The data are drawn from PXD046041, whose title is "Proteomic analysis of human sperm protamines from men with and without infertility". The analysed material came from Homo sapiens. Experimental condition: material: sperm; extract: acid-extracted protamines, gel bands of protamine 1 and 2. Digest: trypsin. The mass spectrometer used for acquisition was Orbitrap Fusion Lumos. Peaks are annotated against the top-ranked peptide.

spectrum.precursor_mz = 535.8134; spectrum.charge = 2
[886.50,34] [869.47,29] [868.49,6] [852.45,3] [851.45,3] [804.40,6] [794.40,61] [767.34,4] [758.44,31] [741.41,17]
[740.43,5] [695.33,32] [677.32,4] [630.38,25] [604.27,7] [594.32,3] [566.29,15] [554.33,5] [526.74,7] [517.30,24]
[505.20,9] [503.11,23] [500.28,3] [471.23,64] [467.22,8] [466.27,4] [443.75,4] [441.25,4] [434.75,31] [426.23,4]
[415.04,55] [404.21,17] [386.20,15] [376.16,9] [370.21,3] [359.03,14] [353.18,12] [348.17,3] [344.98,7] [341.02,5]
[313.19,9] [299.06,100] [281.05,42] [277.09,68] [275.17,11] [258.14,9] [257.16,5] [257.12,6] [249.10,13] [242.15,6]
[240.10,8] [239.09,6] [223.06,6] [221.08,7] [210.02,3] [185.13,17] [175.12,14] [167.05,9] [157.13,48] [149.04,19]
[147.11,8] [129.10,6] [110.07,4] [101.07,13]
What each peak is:
| m/z | ion |
|---|---|
| 101.07 | imm. Q |
| 129.10 | y1-H2O |
| 147.11 | y1 |
| 157.13 | a2 |
| 185.13 | b2 |
| 257.16 | y2-H2O |
| 258.14 | y2-NH3 |
| 275.17 | y2 |
| 313.19 | b3 |
| 370.21 | int. LQQ |
| 386.20 | y3-H2O |
| 404.21 | y3 |
| 434.75 | y7-H2O^2 |
| 441.25 | b4 |
| 443.75 | y7^2 |
| 517.30 | y4 |
| 554.33 | b5 |
| 630.38 | y5 |
| 740.43 | y6-H2O |
| 741.41 | y6-NH3 |
| 758.44 | y6 |
| 868.49 | y7-H2O |
| 869.47 | y7-NH3 |
| 886.50 | y7 |
Best match: ALQQLLEQK
Assignment confidence: near certain
Next best: none
PTMs: none
Chemical formula: C47H83N13O15
Error: -0.9 ppm
Backbone bonds with an ion: 7 of 8
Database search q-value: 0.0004
Protein's organism: Homo sapiens
Measured neutral mass: 1069.612 Da